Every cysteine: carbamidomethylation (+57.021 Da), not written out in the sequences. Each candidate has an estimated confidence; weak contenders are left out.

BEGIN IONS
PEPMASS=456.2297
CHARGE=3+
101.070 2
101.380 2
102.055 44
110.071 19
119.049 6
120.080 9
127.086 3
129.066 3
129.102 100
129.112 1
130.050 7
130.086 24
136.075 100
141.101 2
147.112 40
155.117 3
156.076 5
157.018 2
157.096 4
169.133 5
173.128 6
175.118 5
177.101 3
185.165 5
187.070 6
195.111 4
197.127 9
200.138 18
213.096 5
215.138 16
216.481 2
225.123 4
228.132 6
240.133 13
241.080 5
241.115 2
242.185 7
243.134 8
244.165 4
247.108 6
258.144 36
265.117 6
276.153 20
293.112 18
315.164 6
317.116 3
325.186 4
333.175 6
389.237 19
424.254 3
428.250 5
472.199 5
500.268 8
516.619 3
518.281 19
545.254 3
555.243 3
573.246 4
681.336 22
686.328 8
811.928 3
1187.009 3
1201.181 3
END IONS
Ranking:
* LKADEEYEIEK, confident
Matched intensity: 74% | Bonds covered: 7 of 10 | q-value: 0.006 | Source protein: H(+)-transporting V1 sector ATPase subunit E (DASC09_051270, A0AAV5QTA6) | Measured neutral mass: 1365.667 Da | Residues the ladder does not order: L1-K2, A3-D4
Labelled peaks: 147.112: y1+ +K; 276.153: y2+ +E; 389.237: y3+ +I; 518.281: y4+ +E; 681.336: y5+ +Y; 242.185: b2+ +LK; 428.250: b4+ +AD; 686.328: b6+ +EE; 129.102: y1-H2O+; 130.086: y1-NH3+; 258.144: y2-H2O+; 500.268: y4-H2O+; 187.070: internal-AD; 200.138: internal-KA; 215.138: internal-EI-CO; 225.123: internal-EI-H2O; 243.134: internal-EI; 265.117: internal-EY-CO; 293.112: internal-EY; 315.164: internal-KAD; 102.055: Imm-E; 136.075: Imm-Y

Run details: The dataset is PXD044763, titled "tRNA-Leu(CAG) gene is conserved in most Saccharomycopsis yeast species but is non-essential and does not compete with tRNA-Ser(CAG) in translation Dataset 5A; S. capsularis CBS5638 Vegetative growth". Origin (species): Saccharomycopsis capsularis. Recorded for this sample: strain: CBS5638; material: cells; time: 3 days (vegetative growth); medium: YPD agar. The protein sample was treated with trypsin for digestion. Instrument: Q Exactive. The peak lists were processed by MaxQuant, which moves fragments of known charge to their 1+ m/z.